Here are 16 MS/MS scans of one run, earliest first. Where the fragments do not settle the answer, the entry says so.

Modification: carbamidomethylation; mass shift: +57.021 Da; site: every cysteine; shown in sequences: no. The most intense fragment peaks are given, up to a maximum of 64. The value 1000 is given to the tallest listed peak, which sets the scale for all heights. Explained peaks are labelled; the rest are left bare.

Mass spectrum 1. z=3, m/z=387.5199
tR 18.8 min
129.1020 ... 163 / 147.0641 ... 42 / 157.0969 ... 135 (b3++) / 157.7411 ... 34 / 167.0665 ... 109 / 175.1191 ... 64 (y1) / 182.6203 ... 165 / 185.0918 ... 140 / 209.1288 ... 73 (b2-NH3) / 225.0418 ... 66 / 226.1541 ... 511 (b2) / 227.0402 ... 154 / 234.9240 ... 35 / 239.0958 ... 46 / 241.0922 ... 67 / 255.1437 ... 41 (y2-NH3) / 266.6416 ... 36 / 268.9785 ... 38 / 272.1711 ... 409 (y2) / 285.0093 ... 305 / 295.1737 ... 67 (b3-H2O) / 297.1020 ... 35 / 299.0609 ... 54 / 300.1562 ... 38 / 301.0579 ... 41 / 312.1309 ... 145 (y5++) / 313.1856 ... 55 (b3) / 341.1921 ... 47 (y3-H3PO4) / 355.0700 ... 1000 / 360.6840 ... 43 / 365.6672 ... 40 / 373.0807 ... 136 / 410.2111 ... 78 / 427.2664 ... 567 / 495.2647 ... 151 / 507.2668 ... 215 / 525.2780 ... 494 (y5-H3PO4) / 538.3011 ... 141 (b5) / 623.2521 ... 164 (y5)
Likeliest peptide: KPSPQPSS(ph)PR
Estimated confidence: probable
Elemental formula: C46H78N15O18P
Precursor mass error: -0.7 ppm
Matched intensity: 38%
Protein match: Cyclin-K (CCNK, O75909)
Protein positions: 322-331

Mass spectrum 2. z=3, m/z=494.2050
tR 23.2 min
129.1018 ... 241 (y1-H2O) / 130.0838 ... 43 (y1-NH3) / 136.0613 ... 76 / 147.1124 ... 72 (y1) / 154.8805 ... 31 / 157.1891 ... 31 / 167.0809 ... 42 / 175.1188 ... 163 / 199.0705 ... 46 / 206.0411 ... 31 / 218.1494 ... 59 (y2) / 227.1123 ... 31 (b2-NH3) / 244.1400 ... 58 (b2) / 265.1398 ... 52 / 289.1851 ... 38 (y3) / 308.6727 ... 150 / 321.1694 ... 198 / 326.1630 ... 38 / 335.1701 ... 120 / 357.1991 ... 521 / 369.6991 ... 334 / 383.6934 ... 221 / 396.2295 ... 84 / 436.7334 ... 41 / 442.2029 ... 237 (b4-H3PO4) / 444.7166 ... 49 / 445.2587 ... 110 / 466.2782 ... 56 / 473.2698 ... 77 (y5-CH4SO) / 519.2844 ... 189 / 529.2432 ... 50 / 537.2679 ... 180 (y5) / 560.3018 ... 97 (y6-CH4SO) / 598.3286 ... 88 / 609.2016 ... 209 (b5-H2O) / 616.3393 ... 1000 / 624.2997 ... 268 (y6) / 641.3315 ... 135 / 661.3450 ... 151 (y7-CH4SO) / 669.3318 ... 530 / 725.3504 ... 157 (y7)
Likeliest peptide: SRS(ph)ESETSTM(ox)AAK
Estimated confidence: probable
Elemental formula: C53H94N17O28PS
Precursor mass error: +1.3 ppm
Matched intensity: 30%
Protein match: Protein ARK2N (ARK2N, Q96B23)
Protein positions: 143-155

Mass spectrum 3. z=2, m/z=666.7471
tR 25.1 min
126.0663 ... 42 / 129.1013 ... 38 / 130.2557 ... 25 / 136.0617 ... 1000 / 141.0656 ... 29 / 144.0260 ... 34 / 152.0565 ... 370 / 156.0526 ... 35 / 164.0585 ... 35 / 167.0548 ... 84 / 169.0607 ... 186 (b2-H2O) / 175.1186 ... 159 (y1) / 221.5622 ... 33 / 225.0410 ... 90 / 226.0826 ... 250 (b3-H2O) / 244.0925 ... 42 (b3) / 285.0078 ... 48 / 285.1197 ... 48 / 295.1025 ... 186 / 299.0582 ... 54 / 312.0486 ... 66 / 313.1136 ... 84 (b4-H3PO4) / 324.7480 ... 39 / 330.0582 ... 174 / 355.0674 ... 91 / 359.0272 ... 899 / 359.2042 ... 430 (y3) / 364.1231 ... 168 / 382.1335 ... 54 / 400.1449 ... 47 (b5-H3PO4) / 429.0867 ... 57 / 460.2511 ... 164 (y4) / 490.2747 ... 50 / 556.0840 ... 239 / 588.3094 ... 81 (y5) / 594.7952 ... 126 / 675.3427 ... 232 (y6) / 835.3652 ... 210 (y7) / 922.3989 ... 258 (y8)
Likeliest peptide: (ac)-SGGS(ph)SCSQTPSR
Estimated confidence: uncertain
Other candidates: (ac)-S(ph)GGSSCSQTPSR (uncertain)
Protein match: Eukaryotic translation initiation factor 4E-binding protein 1 (EIF4EBP1, Q13541)
Protein positions: 2-13

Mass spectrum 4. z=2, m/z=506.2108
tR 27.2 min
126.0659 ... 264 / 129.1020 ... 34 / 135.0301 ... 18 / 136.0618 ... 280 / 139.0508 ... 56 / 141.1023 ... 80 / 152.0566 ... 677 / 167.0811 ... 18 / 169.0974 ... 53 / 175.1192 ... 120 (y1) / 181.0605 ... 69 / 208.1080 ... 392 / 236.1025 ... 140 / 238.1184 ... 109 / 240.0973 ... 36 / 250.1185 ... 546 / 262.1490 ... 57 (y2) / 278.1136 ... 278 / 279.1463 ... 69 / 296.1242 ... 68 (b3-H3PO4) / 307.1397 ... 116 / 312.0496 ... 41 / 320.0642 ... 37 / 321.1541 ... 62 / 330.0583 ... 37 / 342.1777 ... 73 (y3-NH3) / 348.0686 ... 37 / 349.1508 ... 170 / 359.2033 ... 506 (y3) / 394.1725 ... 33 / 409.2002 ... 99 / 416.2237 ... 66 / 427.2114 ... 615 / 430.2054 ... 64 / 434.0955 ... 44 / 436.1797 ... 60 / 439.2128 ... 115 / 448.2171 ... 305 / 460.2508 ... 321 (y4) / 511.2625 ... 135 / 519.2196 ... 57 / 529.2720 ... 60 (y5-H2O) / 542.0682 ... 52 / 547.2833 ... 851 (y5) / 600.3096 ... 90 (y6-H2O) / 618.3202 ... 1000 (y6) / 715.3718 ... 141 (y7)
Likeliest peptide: (ac)-SS(ph)PASTPSR
Estimated confidence: probable
Other candidates: (ac)-S(ph)SPASTPSR (outside chance)
Elemental formula: C37H63N12O19P
Precursor mass error: +0.0 ppm
Matched intensity: 38%
Protein match: DNA replication licensing factor MCM4 (MCM4, P33991)
Protein positions: 2-10

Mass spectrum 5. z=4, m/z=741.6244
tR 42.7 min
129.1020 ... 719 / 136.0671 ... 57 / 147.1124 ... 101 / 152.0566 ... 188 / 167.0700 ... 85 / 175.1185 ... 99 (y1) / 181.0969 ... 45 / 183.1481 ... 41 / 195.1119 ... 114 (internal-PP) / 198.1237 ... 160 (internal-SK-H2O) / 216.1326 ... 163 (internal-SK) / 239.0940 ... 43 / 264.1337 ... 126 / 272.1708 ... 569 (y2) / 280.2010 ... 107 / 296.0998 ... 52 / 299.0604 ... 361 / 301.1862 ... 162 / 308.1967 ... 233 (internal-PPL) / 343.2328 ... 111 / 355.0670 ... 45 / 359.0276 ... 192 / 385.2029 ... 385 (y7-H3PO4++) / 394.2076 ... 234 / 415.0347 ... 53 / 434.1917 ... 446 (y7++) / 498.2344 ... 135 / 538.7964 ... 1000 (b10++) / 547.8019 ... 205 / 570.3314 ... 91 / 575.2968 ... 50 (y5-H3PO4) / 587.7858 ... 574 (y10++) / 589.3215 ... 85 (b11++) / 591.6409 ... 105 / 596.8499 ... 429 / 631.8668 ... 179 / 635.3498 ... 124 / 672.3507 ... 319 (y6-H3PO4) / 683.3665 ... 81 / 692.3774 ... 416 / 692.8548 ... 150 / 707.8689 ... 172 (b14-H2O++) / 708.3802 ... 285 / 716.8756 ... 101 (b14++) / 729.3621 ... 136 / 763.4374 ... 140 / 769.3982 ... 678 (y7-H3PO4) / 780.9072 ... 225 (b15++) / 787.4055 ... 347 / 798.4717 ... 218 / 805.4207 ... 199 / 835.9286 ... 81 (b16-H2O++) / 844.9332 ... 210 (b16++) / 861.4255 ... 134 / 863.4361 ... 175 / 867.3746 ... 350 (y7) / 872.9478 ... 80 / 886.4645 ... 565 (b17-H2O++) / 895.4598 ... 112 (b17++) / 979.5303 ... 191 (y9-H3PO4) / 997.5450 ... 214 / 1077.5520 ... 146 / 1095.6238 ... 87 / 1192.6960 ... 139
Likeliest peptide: VSKPSQLQAHTPASQQTPPLPPYAS(ph)PR
Estimated confidence: probable
Elemental formula: C128H204N37O42P
Precursor mass error: -0.6 ppm
Matched intensity: 50%
Protein match: Paired amphipathic helix protein Sin3a (SIN3A, Q96ST3)
Protein positions: 250-276

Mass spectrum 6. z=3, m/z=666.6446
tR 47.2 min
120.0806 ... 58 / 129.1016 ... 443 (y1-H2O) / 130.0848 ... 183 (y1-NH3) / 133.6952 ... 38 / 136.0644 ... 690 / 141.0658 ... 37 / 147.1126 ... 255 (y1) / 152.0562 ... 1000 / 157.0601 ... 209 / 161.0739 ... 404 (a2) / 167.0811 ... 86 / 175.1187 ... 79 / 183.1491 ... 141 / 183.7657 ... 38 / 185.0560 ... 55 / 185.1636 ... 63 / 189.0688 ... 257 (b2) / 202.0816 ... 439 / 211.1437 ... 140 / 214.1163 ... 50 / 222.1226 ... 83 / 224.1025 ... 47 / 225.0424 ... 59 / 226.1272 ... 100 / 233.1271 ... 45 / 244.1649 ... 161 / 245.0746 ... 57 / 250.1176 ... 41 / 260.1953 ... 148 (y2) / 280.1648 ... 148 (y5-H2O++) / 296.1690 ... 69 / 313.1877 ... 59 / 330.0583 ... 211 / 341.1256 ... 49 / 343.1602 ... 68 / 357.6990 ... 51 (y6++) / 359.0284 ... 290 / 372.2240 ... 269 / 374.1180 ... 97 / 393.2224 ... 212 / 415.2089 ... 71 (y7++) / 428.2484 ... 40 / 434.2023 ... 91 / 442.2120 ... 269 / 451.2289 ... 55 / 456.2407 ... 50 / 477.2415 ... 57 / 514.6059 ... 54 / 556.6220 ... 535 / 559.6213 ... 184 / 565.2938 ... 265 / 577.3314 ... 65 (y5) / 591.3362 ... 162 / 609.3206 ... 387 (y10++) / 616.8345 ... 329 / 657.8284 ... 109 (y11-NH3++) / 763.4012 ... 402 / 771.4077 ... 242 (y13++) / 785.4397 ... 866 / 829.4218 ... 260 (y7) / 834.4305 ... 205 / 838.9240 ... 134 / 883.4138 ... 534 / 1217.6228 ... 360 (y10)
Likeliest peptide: GMTS(ph)PINPYKDHMSVLK
Estimated confidence: probable
Other candidates: GMT(ph)SPINPYKDHMSVLK (outside chance)
Elemental formula: C84H137N22O28PS2
Precursor mass error: -1.6 ppm
Matched intensity: 27%
Protein match: Zinc finger E-box-binding homeobox 2 (ZEB2, O60315)
Protein positions: 644-660

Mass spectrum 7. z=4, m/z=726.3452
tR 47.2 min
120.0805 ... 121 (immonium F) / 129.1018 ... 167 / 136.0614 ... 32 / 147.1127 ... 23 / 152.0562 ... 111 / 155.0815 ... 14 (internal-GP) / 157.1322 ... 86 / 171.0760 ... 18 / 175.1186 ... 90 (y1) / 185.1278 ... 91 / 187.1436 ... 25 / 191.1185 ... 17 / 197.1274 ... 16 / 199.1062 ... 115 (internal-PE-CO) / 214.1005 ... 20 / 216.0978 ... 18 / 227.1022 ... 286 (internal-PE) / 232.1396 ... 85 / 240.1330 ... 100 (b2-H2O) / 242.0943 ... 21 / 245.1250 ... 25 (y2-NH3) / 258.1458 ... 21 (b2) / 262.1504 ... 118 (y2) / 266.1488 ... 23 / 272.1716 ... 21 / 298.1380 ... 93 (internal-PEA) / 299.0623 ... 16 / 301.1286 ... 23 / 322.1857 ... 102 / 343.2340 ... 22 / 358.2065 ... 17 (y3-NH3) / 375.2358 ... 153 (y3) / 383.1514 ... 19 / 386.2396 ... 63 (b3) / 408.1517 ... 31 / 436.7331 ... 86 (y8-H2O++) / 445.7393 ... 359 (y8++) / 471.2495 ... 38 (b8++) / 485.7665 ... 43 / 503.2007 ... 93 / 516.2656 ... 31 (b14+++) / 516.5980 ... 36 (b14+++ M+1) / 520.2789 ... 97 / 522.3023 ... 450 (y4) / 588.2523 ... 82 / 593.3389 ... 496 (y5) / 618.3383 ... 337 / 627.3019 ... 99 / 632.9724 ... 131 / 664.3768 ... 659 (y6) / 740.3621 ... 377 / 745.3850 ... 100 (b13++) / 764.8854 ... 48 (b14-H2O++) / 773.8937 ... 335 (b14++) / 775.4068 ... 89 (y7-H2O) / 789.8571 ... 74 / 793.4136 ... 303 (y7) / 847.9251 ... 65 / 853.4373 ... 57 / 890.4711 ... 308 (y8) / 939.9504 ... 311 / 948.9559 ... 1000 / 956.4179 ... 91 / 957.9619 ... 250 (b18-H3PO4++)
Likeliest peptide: KEKPELSEPSHLNGPS(ph)SDPEAAFLSR
Estimated confidence: uncertain
Other candidates: KEKPELSEPSHLNGPSS(ph)DPEAAFLSR (outside chance)
Protein match: Serine/threonine-protein kinase WNK1 (WNK1, Q9H4A3)
Protein positions: 1996-2021

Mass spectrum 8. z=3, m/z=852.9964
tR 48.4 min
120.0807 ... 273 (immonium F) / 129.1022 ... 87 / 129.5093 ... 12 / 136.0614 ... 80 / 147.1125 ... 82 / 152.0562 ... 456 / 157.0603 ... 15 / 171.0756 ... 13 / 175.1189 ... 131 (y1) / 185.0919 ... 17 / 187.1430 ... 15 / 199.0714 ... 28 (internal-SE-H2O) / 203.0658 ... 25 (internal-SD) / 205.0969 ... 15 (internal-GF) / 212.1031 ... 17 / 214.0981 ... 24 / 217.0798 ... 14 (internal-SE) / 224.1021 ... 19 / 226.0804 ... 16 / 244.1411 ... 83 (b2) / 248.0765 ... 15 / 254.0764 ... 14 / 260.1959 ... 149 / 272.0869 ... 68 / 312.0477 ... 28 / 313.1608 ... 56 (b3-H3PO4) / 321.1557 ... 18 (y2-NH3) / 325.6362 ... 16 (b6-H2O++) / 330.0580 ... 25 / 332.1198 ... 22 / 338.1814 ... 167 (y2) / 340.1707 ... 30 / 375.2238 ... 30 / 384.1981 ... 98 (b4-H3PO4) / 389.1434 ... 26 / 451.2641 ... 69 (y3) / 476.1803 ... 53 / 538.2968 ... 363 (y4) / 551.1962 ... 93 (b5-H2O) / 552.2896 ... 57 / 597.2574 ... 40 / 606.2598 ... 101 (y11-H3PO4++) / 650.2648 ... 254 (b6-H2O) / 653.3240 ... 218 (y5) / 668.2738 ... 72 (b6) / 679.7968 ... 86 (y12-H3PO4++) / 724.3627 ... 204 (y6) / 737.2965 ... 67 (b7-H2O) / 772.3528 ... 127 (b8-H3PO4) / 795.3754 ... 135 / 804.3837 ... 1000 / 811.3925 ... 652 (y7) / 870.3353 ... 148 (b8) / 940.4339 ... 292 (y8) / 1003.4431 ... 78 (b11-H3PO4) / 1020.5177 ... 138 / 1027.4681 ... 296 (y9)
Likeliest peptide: RSS(ph)ASVSDSSGFS(ph)DSESADSLYR
Estimated confidence: favoured
Other candidates: RS(ph)SASVSDSSGFS(ph)DSESADSLYR (outside chance)
Protein match: Regulator of cell cycle RGCC (RGCC, Q9H4X1)
Protein positions: 63-85

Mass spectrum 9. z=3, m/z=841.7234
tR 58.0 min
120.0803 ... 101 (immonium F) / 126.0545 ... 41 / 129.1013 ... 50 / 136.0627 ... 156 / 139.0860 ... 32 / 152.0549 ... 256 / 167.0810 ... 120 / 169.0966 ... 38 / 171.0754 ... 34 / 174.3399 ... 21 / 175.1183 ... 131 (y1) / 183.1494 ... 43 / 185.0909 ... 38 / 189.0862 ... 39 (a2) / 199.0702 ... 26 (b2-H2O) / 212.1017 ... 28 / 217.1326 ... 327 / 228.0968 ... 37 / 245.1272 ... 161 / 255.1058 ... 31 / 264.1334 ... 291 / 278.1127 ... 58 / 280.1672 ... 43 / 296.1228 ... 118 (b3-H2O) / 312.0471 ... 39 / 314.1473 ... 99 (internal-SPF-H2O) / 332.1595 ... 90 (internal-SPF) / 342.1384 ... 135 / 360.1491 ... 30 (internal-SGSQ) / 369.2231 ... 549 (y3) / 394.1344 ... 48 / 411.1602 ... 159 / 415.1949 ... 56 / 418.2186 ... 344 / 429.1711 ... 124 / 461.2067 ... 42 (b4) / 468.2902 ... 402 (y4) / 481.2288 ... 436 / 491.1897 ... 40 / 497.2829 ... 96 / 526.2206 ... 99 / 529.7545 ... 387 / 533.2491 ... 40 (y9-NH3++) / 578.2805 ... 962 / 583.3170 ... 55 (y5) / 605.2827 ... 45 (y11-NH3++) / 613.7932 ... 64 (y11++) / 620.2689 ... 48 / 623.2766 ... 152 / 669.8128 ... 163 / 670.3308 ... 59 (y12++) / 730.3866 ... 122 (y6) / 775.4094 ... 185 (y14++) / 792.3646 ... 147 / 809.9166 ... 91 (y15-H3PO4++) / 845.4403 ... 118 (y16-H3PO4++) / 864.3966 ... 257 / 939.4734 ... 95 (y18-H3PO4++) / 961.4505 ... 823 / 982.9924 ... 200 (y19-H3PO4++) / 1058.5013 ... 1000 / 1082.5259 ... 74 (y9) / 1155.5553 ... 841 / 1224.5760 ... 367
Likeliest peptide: ESPFSTSAS(ph)PLLSGSQHFDVPPR
Estimated confidence: secure
Elemental formula: C108H164N29O39P
Precursor mass error: +0.2 ppm
Matched intensity: 25%
Protein match: Exportin-1 (XPO1, O14980)
Protein positions: 383-405

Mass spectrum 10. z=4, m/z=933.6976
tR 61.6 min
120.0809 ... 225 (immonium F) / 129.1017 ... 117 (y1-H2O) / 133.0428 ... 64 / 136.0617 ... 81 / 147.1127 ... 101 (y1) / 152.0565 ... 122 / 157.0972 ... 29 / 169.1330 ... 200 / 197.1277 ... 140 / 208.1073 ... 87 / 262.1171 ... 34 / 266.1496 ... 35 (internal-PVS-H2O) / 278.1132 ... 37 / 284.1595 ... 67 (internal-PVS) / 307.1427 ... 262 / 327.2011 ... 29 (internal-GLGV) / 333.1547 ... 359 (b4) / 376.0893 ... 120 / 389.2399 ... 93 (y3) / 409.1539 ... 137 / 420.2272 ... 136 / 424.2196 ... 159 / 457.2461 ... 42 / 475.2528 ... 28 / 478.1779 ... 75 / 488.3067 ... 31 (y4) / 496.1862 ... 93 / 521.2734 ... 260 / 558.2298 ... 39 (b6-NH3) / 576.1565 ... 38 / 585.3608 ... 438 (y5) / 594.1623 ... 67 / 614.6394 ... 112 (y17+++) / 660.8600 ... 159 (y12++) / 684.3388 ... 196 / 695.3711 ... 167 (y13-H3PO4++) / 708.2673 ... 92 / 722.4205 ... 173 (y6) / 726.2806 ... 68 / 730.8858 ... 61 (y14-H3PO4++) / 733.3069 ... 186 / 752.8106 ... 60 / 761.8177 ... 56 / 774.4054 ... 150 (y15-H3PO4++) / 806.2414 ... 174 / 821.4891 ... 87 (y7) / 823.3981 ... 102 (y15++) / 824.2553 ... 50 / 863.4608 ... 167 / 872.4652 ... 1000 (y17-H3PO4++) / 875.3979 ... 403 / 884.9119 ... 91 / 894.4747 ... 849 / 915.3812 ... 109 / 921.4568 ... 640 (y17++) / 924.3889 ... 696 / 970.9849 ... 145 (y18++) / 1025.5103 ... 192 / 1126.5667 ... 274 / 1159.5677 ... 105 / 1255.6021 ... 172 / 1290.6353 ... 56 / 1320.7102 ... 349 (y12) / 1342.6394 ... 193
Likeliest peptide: GAGFNQNNGAGSENFGLGVVPVSAS(ph)PSSVEVHPVLEK
Estimated confidence: probable
Elemental formula: C159H248N45O57P
Precursor mass error: -0.4 ppm
Matched intensity: 42%
Protein match: YTH domain-containing family protein 3 (YTHDF3, Q7Z739)
Protein positions: 361-397

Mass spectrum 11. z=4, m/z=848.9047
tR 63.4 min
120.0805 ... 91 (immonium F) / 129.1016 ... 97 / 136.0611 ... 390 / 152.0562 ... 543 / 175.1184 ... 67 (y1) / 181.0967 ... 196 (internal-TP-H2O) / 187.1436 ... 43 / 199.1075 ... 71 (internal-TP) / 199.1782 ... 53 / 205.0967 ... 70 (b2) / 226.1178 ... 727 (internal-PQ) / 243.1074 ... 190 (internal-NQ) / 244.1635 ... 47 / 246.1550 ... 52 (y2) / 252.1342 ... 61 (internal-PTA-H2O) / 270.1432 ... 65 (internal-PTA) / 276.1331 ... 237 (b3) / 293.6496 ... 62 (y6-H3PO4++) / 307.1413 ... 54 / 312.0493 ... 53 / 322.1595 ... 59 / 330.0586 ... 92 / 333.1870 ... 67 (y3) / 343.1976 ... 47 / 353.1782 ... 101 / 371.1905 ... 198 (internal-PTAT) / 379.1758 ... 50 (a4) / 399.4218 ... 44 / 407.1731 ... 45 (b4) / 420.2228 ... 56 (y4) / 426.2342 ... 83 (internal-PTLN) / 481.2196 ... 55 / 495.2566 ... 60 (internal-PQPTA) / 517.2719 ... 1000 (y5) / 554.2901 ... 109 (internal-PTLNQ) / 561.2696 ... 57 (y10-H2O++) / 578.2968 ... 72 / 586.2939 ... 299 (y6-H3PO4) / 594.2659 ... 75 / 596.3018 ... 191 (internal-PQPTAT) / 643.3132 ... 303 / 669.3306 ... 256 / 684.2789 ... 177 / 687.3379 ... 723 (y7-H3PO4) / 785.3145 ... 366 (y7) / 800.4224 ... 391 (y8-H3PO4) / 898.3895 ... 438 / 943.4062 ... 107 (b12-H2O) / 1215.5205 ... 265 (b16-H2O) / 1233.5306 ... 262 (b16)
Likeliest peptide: FGAMGGGGPSAAGGGTPQPTATPTLNQLLTS(ph)PSSAR
Estimated confidence: probable
Elemental formula: C140H227N42O52PS
Precursor mass error: +0.9 ppm
Matched intensity: 67%
Protein match: AT-rich interactive domain-containing protein 1A (ARID1A, O14497)
Protein positions: 271-306

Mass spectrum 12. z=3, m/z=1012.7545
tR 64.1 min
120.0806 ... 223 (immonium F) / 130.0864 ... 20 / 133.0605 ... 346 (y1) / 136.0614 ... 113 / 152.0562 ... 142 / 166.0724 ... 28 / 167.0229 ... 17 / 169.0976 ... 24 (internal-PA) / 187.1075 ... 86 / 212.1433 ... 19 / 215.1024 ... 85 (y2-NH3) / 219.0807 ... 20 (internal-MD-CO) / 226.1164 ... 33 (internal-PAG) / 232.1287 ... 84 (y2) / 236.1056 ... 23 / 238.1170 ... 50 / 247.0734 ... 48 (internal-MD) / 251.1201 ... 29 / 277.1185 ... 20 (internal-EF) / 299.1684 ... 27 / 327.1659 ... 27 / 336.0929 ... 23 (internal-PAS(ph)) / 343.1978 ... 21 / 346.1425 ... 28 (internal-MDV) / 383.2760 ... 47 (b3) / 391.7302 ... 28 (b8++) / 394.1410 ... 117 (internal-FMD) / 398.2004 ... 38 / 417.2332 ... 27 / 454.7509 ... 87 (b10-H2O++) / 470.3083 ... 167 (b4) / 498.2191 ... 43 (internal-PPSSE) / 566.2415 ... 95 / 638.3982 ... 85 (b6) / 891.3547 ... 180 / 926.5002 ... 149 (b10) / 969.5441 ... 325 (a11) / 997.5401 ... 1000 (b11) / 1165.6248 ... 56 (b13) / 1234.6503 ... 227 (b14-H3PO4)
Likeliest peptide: RLLSPAGSSGAPAS(ph)PACSS(ph)PPSSEFMDVN
Estimated confidence: uncertain
Other candidates: RLLSPAGSSGAPAS(ph)PACSSPPSS(ph)EFMDVN (outside chance); RLLSPAGSSGAPAS(ph)PACSSPPS(ph)SEFMDVN (outside chance); RLLSPAGSSGAPAS(ph)PACS(ph)SPPSSEFMDVN (outside chance)

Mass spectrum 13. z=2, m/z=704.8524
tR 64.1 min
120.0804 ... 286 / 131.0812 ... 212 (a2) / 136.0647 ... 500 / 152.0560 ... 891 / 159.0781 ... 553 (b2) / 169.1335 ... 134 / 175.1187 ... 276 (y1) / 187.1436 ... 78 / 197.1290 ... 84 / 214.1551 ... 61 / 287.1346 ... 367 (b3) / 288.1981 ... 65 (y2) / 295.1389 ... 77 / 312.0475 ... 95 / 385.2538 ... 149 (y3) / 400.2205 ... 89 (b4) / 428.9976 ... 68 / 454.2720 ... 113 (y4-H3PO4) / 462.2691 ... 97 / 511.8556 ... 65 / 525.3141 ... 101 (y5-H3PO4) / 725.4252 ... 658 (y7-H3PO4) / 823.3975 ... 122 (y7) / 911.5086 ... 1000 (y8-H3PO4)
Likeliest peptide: SAQIWSLAS(ph)PLR
Estimated confidence: secure
Elemental formula: C60H98N17O20P
Precursor mass error: -0.7 ppm
Matched intensity: 60%
Protein match: Zinc finger protein 445 (ZNF445, P59923)
Protein positions: 163-174

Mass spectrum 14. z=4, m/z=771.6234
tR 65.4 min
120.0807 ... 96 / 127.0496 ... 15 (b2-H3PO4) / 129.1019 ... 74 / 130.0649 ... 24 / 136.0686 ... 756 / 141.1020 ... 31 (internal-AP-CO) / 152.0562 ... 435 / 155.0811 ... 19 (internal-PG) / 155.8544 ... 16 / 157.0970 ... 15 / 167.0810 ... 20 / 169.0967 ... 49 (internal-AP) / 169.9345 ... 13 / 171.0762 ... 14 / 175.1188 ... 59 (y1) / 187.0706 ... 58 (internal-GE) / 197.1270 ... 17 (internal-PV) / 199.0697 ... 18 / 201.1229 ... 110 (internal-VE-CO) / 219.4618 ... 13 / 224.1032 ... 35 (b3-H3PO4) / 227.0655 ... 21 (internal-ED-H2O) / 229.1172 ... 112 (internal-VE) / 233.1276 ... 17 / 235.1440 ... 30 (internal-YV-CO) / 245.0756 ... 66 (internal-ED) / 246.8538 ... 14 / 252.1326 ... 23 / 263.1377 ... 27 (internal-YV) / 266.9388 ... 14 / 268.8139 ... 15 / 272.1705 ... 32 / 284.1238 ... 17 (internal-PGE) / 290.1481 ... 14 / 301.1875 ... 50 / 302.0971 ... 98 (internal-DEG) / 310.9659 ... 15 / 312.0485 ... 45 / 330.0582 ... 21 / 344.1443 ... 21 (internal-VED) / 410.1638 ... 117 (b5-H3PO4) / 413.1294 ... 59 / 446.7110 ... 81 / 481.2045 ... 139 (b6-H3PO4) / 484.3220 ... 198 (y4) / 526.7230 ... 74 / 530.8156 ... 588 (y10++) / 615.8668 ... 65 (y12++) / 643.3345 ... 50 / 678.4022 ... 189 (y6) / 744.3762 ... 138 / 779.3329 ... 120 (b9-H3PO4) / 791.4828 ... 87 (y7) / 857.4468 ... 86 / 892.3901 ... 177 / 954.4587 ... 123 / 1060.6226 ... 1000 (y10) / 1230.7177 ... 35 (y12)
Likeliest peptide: GS(ph)PGEAPSNIYVEVEDEGLPATLGHPVLR
Estimated confidence: probable
Elemental formula: C132H208N35O48P
Precursor mass error: -0.1 ppm
Matched intensity: 57%
Protein match: SH2 domain-containing protein 2A (SH2D2A, Q9NP31)
Protein positions: 295-323

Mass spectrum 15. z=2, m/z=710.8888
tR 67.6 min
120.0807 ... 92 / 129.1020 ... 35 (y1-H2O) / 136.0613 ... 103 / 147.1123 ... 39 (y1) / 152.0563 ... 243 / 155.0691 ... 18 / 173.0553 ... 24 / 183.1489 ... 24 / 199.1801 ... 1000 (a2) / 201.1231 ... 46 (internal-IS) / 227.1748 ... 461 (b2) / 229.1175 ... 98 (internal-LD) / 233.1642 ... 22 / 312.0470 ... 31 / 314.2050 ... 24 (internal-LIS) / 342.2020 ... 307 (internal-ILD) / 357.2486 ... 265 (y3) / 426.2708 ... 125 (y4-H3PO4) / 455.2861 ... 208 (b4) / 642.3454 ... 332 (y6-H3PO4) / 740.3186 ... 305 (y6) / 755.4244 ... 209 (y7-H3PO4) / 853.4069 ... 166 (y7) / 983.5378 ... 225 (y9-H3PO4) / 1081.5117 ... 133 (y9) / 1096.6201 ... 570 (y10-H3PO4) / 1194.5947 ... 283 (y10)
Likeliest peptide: IILDLISES(ph)PIK
Estimated confidence: secure
Elemental formula: C62H110N13O22P
Precursor mass error: +0.3 ppm
Matched intensity: 90%
Protein match: Heterogeneous nuclear ribonucleoprotein K (HNRNPK, P61978)
Protein positions: 208-219

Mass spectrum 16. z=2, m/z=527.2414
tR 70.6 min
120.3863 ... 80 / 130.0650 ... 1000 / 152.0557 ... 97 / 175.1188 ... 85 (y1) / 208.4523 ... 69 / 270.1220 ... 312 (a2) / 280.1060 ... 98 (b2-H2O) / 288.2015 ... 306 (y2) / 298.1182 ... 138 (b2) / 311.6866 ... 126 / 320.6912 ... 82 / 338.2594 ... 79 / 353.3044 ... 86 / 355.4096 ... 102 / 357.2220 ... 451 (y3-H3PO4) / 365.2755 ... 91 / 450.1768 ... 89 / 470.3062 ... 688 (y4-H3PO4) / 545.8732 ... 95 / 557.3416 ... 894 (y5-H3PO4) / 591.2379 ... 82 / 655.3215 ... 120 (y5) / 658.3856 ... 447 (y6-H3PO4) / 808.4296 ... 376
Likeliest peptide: (pyro)-QWTSLS(ph)LR
Estimated confidence: secure
Elemental formula: C44H69N12O16P
Precursor mass error: -0.9 ppm
Matched intensity: 59%
Protein match: LIM domain and actin-binding protein 1 (LIMA1, Q9UHB6)
Protein positions: 10-17

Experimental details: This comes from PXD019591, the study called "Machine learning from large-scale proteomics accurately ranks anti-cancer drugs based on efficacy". The material is from Homo sapiens. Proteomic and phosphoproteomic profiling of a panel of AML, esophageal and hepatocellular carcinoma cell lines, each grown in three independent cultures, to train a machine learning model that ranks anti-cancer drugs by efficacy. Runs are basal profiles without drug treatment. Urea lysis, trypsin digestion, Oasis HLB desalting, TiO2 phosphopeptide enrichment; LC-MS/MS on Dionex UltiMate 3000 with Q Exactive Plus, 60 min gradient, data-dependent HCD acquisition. Recorded for this sample: material: cancer cell line. Peptides were generated by digestion with trypsin. Acquisition instrument: Q Exactive Plus.